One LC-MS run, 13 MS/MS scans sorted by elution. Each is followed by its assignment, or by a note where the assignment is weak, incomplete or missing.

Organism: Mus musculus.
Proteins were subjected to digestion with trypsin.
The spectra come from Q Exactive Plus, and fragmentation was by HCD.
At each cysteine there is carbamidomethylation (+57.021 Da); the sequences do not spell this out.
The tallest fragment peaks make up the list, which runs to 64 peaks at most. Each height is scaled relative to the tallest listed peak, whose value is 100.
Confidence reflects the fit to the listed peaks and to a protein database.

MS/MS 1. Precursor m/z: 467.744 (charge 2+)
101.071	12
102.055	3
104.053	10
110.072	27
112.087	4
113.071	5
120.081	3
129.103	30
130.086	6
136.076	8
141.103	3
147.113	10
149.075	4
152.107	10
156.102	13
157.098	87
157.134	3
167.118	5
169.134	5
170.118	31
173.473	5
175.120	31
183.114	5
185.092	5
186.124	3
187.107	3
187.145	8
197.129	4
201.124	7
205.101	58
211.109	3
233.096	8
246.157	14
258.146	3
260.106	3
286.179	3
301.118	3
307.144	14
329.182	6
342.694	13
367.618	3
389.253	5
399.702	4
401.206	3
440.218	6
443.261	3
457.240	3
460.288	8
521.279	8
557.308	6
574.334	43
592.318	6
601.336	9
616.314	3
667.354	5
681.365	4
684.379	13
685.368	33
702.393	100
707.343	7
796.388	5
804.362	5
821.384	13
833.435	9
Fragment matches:
- Imm-Q, 101.071
- Imm-M, 104.053
- Imm-R-17, 112.087
- y1, 175.120
- a2, 205.101
- b2, 233.096
- y2, 246.157
- internal-MQ, 260.106
- internal-K[hydroxyisobutyryl]A, 286.179
- internal-NK[hydroxyisobutyryl], 329.182
- y3-17, 443.261
- internal-QNK[hydroxyisobutyryl], 457.240
- y3, 460.288
- y4-17, 557.308
- y4, 574.334
- y5-17, 685.368
- y5, 702.393
- y6, 833.435
ID: TMQNK[hydroxyisobutyryl]AR
Match probability: 90%
Backbone bonds with an ion: 6 of 6

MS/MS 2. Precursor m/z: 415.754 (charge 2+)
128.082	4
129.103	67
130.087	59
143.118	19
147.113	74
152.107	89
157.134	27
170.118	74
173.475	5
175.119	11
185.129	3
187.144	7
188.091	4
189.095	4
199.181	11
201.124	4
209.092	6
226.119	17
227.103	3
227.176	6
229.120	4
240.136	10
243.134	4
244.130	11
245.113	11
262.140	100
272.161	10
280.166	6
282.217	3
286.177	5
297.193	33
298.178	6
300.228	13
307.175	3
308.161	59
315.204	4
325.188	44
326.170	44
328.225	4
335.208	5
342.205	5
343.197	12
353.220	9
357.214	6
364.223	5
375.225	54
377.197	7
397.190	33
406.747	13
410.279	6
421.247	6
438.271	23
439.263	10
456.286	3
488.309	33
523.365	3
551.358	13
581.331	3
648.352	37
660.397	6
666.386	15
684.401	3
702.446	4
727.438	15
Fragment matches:
- y1-18, 129.103
- y1-17, 130.087
- y1, 147.113
- a3, 315.204
- b3-18, 325.188
- b3-17, 326.170
- internal-LVE, 342.205
- b3, 343.197
- y3-18, 357.214
- y3, 375.225
- precursor-18^2, 406.747
- b4-18, 438.271
- b4-17, 439.263
- b4, 456.286
- y4, 488.309
- b6-18, 666.386
- b6, 684.401
ID: VDKLVEK
Match probability: 30%
Other possibilities: K[hydroxyisobutyryl]AGLLDK - 25%; something unlisted - 45%

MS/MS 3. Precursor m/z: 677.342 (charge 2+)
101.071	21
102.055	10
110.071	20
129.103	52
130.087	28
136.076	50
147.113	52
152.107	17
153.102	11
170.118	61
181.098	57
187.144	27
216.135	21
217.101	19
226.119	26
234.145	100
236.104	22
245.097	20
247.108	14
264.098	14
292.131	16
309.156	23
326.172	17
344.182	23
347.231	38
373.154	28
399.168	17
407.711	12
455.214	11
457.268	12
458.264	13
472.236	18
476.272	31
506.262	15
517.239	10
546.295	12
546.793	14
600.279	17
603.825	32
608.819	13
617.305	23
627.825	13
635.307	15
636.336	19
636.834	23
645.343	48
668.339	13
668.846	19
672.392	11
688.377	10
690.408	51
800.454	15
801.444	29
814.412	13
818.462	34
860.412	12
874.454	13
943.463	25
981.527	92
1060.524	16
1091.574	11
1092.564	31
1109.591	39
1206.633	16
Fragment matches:
- Imm-Q, 101.071
- Imm-E, 102.055
- y1-18, 129.103
- y1-17, 130.087
- Imm-Y, 136.076
- y1, 147.113
- b2-64, 181.098
- y2-18, 216.135
- a2, 217.101
- internal-PQ, 226.119
- y2, 234.145
- b2, 245.097
- internal-QY, 292.131
- b3-64, 309.156
- internal-K[hydroxyisobutyryl]E-18, 326.172
- internal-K[hydroxyisobutyryl]E, 344.182
- y3, 347.231
- b3, 373.154
- internal-K[hydroxyisobutyryl]EL, 457.268
- y4-18, 458.264
- y4, 476.272
- internal-YQK[hydroxyisobutyryl], 506.262
- internal-PQYQ, 517.239
- y8-18^2, 546.295
- y8-17^2, 546.793
- b5-64, 600.279
- y9^2, 603.825
- internal-YQK[hydroxyisobutyryl]E, 635.307
- precursor-64^2, 645.343
- precursor-18^2, 668.339
- precursor-18^2+i, 668.846
- y5-18, 672.392
- y5, 690.408
- y6-18, 800.454
- y6-17, 801.444
- b6-64, 814.412
- y6, 818.462
- b6-18, 860.412
- y7, 981.527
- y8-18, 1091.574
- y8-17, 1092.564
- y8, 1109.591
- y9, 1206.633
ID: M[Oxidation]PQYQK[hydroxyisobutyryl]ELSK
Match probability: 90%
Backbone bonds with an ion: 9 of 9 | Species: Mus musculus

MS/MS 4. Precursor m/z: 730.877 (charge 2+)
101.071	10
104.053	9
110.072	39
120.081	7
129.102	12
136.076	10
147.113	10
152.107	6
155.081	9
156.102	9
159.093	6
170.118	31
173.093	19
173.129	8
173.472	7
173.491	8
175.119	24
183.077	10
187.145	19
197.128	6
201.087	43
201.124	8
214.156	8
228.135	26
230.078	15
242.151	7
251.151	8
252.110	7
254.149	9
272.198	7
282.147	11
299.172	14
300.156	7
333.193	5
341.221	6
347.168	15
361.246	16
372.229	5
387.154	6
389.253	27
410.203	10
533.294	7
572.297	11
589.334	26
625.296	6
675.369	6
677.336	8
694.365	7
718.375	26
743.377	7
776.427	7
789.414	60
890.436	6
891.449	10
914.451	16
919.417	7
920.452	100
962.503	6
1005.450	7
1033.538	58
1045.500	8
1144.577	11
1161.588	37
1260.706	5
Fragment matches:
- Imm-Q, 101.071
- Imm-M, 104.053
- a2, 173.093
- y1, 175.119
- b2-18, 183.077
- b2, 201.087
- internal-QL-28, 214.156
- internal-VQ, 228.135
- internal-QL, 242.151
- b3-18, 282.147
- internal-AVQ, 299.172
- b3, 300.156
- internal-VQL, 341.221
- y2-17, 372.229
- y2, 389.253
- b4-18, 410.203
- y4, 589.334
- y5, 718.375
- b7, 743.377
- y6, 789.414
- y7, 920.452
- y8, 1033.538
- y9-17, 1144.577
- y9, 1161.588
ID: EAVQLMAEAEK[hydroxyisobutyryl]R
Match probability: 90%
Backbone bonds with an ion: 9 of 11 | Species: Mus musculus

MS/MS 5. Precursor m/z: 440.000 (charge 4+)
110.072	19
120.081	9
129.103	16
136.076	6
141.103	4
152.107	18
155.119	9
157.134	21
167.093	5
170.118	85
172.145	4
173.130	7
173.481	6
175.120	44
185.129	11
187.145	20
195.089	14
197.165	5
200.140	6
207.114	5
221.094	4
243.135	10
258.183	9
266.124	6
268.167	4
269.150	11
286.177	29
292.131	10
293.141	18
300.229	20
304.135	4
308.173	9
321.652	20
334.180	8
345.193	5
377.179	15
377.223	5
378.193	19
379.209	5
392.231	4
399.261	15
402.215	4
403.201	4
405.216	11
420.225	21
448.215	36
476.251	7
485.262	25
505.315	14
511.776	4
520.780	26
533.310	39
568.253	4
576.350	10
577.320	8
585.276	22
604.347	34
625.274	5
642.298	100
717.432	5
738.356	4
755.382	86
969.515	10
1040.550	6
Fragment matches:
- Imm-H, 110.072
- Imm-Y, 136.076
- internal-LA-28, 157.134
- internal-GH-28, 167.093
- a2, 172.145
- y1, 175.120
- internal-LA, 185.129
- internal-GH, 195.089
- b2, 200.140
- internal-YG, 221.094
- internal-AK[hydroxyisobutyryl]-28, 258.183
- internal-GHA, 266.124
- internal-AK[hydroxyisobutyryl], 286.177
- internal-AYG, 292.131
- y5^2, 293.141
- internal-LGH, 308.173
- y6^2, 321.652
- internal-YGL, 334.180
- b3-18, 345.193
- y3, 377.179
- y7^2, 378.193
- internal-LGHA, 379.209
- a4, 392.231
- internal-LAK[hydroxyisobutyryl], 399.261
- b4-18, 402.215
- b4-17, 403.201
- internal-AYGL, 405.216
- b4, 420.225
- y4, 448.215
- y8-18^2, 476.251
- y8^2, 485.262
- a5, 505.315
- y9-18^2, 511.776
- y9^2, 520.780
- b5, 533.310
- y5-17, 568.253
- a6, 576.350
- y10^2, 577.320
- y5, 585.276
- b6, 604.347
- y6-17, 625.274
- y6, 642.298
- b7, 717.432
- y7-17, 738.356
- y7, 755.382
- y8, 969.515
- y9, 1040.550
ID: KAYGLALAK[hydroxyisobutyryl]LGHASDR
Match probability: 90%
Backbone bonds with an ion: 12 of 15 | Species: Mus musculus

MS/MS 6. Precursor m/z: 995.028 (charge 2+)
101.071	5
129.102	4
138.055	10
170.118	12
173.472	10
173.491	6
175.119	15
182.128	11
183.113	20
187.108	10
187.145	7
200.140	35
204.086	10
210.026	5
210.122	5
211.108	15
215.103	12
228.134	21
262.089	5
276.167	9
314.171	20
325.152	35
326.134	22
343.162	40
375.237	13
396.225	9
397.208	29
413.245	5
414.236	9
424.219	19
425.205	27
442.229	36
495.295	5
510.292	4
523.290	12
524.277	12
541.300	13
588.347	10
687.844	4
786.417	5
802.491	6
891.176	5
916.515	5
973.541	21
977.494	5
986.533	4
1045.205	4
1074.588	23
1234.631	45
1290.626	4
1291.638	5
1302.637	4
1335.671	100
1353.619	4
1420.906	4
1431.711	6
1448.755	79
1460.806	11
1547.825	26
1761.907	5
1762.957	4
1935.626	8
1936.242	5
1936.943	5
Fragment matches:
- a1, 101.071
- y1, 175.119
- internal-VD-28, 187.108
- a2, 200.140
- b2-18, 210.122
- b2-17, 211.108
- internal-VD, 215.103
- b2, 228.134
- y2, 276.167
- internal-VDV, 314.171
- b3-18, 325.152
- b3-17, 326.134
- b3, 343.162
- y3, 375.237
- a4, 414.236
- b4-18, 424.219
- b4-17, 425.205
- b4, 442.229
- b5-18, 523.290
- b5-17, 524.277
- b5, 541.300
- y5, 588.347
- y7, 916.515
- y8, 973.541
- y9, 1074.588
- y10, 1234.631
- y11, 1335.671
- y12, 1448.755
- y13, 1547.825
- y15, 1761.907
ID: QVDVVITCTGNK[hydroxyisobutyryl]NVVTR
Match probability: 90%
Backbone bonds with an ion: 13 of 16 | Species: Mus musculus

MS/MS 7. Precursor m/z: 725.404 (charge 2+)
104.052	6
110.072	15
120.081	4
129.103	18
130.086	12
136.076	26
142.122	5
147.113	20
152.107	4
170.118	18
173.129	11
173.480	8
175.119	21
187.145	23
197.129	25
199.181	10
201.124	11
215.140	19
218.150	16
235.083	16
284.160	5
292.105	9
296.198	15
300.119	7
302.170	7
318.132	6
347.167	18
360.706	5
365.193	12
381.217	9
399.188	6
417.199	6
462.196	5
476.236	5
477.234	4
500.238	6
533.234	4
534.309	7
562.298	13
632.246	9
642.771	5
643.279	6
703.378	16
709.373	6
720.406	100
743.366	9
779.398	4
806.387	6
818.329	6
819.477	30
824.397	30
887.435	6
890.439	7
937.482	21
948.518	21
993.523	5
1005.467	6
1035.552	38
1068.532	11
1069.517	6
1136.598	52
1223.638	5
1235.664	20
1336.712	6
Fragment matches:
- Imm-F, 120.081
- internal-TV-28, 173.129
- y1, 175.119
- a2, 187.145
- b2-18, 197.129
- internal-TV, 201.124
- b2, 215.140
- internal-SK[hydroxyisobutyryl]-18, 284.160
- b3-18, 296.198
- internal-TSE-18, 300.119
- internal-SK[hydroxyisobutyryl], 302.170
- internal-TSE, 318.132
- internal-VTSE, 417.199
- y5-17, 703.378
- y5, 720.406
- y6, 819.477
- y7, 948.518
- y8, 1035.552
- y9, 1136.598
- y10, 1235.664
- y11, 1336.712
ID: ITVTSEVPFSK[hydroxyisobutyryl]R
Match probability: 90%
Backbone bonds with an ion: 8 of 11 | Species: Mus musculus

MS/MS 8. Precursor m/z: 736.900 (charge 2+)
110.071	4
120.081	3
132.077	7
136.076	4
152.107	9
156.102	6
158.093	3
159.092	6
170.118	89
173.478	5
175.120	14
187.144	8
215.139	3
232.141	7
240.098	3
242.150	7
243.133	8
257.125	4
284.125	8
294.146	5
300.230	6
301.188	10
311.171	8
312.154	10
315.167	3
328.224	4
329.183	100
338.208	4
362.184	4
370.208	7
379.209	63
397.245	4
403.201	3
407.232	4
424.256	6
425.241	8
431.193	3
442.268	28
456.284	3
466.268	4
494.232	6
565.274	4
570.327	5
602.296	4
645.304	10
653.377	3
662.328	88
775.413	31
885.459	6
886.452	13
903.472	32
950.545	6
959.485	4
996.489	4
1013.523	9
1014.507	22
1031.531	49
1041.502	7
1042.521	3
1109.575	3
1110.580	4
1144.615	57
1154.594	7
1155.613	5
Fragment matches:
- Imm-F, 120.081
- y1-17, 158.093
- y1, 175.120
- y2, 232.141
- internal-LQ, 242.150
- internal-QQ, 257.125
- internal-PAD, 284.125
- internal-K[hydroxyisobutyryl]L-28, 300.230
- a2, 301.188
- b2-18, 311.171
- b2-17, 312.154
- internal-K[hydroxyisobutyryl]L, 328.224
- b2, 329.183
- y3-17, 362.184
- internal-LQQ, 370.208
- y3, 379.209
- b3-18, 424.256
- b3-17, 425.241
- internal-PADF, 431.193
- b3, 442.268
- internal-K[hydroxyisobutyryl]LQ, 456.284
- y5, 565.274
- b4, 570.327
- y6-17, 645.304
- y6, 662.328
- y7, 775.413
- y8-18, 885.459
- y8-17, 886.452
- y8, 903.472
- y9-18, 1013.523
- y9-17, 1014.507
- y9, 1031.531
- y10, 1144.615
ID: NK[hydroxyisobutyryl]LQQLPADFGR
Match probability: 90%
Backbone bonds with an ion: 9 of 11 | Species: Mus musculus

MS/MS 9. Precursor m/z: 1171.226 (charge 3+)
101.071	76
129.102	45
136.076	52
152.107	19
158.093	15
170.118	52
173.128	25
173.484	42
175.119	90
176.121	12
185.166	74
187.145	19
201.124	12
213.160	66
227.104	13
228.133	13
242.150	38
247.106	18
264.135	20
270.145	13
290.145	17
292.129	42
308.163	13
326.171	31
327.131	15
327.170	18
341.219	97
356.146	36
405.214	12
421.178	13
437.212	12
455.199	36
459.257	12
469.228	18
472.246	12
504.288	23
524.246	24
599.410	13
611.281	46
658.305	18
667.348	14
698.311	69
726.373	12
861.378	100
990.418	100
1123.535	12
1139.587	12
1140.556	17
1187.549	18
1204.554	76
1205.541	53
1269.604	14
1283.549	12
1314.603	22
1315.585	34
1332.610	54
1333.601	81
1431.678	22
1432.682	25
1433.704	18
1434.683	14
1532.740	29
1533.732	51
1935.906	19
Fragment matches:
- Imm-Q, 101.071
- Imm-Y, 136.076
- y1-17, 158.093
- internal-VT-28, 173.128
- y1, 175.119
- y1+i, 176.121
- a2, 185.166
- internal-VT, 201.124
- b2, 213.160
- internal-PE, 227.104
- internal-VQ, 228.133
- internal-LQ, 242.150
- internal-QY-28, 264.135
- y2, 290.145
- internal-QY, 292.129
- b3, 341.219
- internal-PEE, 356.146
- internal-LQY, 405.214
- y3, 437.212
- internal-PEEL, 469.228
- b4, 504.288
- y4, 524.246
- y5, 611.281
- b5, 667.348
- y6, 698.311
- y7, 861.378
- y8, 990.418
- y9, 1204.554
- y10-18, 1314.603
- y10-17, 1315.585
- y10, 1332.610
- y11, 1431.678
- y11+i, 1432.682
- y12, 1532.740
- y12+i, 1533.732
ID: VLQYYQESEKPEELGSVTVQK[hydroxyisobutyryl]EYSSSFDR
Match probability: 90%
Backbone bonds with an ion: 16 of 28 | Species: Mus musculus

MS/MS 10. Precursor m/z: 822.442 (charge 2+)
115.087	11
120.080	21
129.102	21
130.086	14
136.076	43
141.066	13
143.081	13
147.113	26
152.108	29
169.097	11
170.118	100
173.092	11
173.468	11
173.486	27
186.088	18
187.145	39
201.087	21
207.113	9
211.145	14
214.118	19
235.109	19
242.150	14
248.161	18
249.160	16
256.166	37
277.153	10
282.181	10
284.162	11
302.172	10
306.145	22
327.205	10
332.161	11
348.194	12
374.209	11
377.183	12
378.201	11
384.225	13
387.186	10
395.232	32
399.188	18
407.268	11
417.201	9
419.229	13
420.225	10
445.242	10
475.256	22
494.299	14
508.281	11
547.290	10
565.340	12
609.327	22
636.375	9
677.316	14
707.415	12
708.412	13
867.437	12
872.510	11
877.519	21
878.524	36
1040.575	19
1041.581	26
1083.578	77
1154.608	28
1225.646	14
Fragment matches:
- a2, 115.087
- Imm-F, 120.080
- y1-18, 129.102
- y1-17, 130.086
- Imm-Y, 136.076
- b2, 143.081
- y1, 147.113
- b3, 256.166
- internal-YAA, 306.145
- internal-APY, 332.161
- internal-ALY, 348.194
- internal-K[hydroxyisobutyryl]SD-18, 399.188
- y3, 407.268
- internal-K[hydroxyisobutyryl]SD, 417.201
- b4, 419.229
- internal-PYK[hydroxyisobutyryl], 475.256
- y5, 609.327
- internal-PYK[hydroxyisobutyryl]SD, 677.316
- y8, 1083.578
- y9, 1154.608
- y10, 1225.646
ID: AALYAAPYK[hydroxyisobutyryl]SDFLK
Match probability: 90%
Backbone bonds with an ion: 8 of 13 | Species: Mus musculus

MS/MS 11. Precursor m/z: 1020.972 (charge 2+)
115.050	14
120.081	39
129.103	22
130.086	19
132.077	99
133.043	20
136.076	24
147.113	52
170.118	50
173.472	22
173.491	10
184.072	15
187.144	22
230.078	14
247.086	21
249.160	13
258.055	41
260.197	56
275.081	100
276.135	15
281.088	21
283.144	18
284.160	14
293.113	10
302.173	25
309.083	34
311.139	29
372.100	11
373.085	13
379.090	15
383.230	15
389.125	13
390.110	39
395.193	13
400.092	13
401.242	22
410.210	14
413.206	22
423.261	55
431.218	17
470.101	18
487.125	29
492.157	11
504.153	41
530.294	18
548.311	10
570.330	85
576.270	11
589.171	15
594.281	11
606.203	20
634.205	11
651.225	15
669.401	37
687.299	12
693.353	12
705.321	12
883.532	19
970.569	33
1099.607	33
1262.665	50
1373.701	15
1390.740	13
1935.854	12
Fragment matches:
- Imm-F, 120.081
- y1-18, 129.103
- y1-17, 130.086
- Imm-C(cam), 133.043
- Imm-Y, 136.076
- y1, 147.113
- internal-ND, 230.078
- a2, 247.086
- b2-17, 258.055
- y2, 260.197
- b2, 275.081
- internal-FQ, 276.135
- internal-FY-28, 283.144
- internal-SK[hydroxyisobutyryl]-18, 284.160
- internal-YE, 293.113
- internal-SK[hydroxyisobutyryl], 302.173
- internal-FY, 311.139
- b3-17, 372.100
- internal-SK[hydroxyisobutyryl]V-18, 383.230
- b3, 389.125
- internal-CND, 390.110
- internal-SK[hydroxyisobutyryl]V, 401.242
- internal-VFY, 410.210
- internal-ESK[hydroxyisobutyryl]-18, 413.206
- y3, 423.261
- internal-ESK[hydroxyisobutyryl], 431.218
- b4-17, 487.125
- b4, 504.153
- internal-SK[hydroxyisobutyryl]VF, 548.311
- y4, 570.330
- internal-YESK[hydroxyisobutyryl], 594.281
- b5, 651.225
- y5, 669.401
- y6, 883.532
- y7, 970.569
- y8, 1099.607
- y9, 1262.665
- y10-17, 1373.701
- y10, 1390.740
ID: NCNDFQYESK[hydroxyisobutyryl]VFYLK
Match probability: 90%
Backbone bonds with an ion: 13 of 14 | Species: Mus musculus

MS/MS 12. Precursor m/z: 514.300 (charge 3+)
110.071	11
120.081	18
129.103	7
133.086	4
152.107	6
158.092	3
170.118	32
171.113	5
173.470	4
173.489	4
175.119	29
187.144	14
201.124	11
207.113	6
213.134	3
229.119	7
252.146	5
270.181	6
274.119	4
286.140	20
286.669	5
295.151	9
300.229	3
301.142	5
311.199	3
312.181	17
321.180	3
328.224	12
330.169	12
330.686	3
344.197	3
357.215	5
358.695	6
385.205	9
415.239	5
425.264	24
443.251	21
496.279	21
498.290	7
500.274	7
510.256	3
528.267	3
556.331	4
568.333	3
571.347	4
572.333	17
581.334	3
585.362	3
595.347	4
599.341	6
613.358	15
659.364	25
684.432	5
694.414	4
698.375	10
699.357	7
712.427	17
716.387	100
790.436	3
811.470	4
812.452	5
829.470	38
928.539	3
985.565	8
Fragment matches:
- Imm-H, 110.071
- Imm-F, 120.081
- y1-17, 158.092
- internal-LG, 171.113
- y1, 175.119
- internal-DL-28, 201.124
- y3^2, 213.134
- internal-DL, 229.119
- internal-LGV, 270.181
- internal-DLG, 286.140
- y4^2, 286.669
- y2-17, 295.151
- a2, 300.229
- b2-17, 311.199
- y2, 312.181
- y5-18^2, 321.180
- b2, 328.224
- internal-K[hydroxyisobutyryl]D, 330.169
- internal-VLGS, 357.215
- y6^2, 358.695
- y7^2, 415.239
- y3, 425.264
- b3, 443.251
- internal-K[hydroxyisobutyryl]DLG, 500.274
- b4, 556.331
- y4, 572.333
- a5, 585.362
- b5-18, 595.347
- b5, 613.358
- y5, 659.364
- a6, 684.432
- b6-18, 694.414
- y6-18, 698.375
- y6-17, 699.357
- b6, 712.427
- y6, 716.387
- y7, 829.470
- y8, 928.539
- y9, 985.565
ID: LK[hydroxyisobutyryl]DLGVLGSFIHR
Match probability: 85%
Other possibilities: something unlisted - 15%
Backbone bonds with an ion: 11 of 12 | Species: Mus musculus

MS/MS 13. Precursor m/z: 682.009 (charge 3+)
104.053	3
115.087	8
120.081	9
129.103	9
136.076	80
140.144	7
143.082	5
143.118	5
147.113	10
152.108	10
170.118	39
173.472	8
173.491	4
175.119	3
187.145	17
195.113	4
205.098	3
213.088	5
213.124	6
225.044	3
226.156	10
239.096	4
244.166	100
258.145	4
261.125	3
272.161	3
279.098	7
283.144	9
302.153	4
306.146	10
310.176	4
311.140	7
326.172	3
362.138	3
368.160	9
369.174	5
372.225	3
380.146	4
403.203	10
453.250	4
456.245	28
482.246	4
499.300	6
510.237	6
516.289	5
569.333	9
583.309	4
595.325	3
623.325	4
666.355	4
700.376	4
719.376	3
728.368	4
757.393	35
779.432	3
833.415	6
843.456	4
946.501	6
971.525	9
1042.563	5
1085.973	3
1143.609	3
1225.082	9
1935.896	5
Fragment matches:
- Imm-M, 104.053
- a2, 115.087
- Imm-F, 120.081
- y1-18, 129.103
- Imm-Y, 136.076
- b2, 143.082
- y1, 147.113
- internal-FG, 205.098
- internal-PD, 213.088
- y2-18, 226.156
- y2, 244.166
- internal-K[hydroxyisobutyryl]G, 272.161
- internal-YD, 279.098
- internal-YF-28, 283.144
- internal-GML, 302.153
- b3, 306.146
- internal-YF, 311.140
- internal-LPD, 326.172
- internal-YDT-18, 362.138
- internal-YFG, 368.160
- internal-YDT, 380.146
- internal-K[hydroxyisobutyryl]GM, 403.203
- y4, 456.245
- b5, 510.237
- internal-K[hydroxyisobutyryl]GML, 516.289
- y5, 569.333
- a6, 595.325
- b6, 623.325
- y6, 700.376
- y7, 757.393
- y8, 971.525
- y9, 1042.563
- y10, 1143.609
ID: AAYFGIYDTAK[hydroxyisobutyryl]GMLPDPK
Match probability: 90%
Backbone bonds with an ion: 13 of 17 | Species: Mus musculus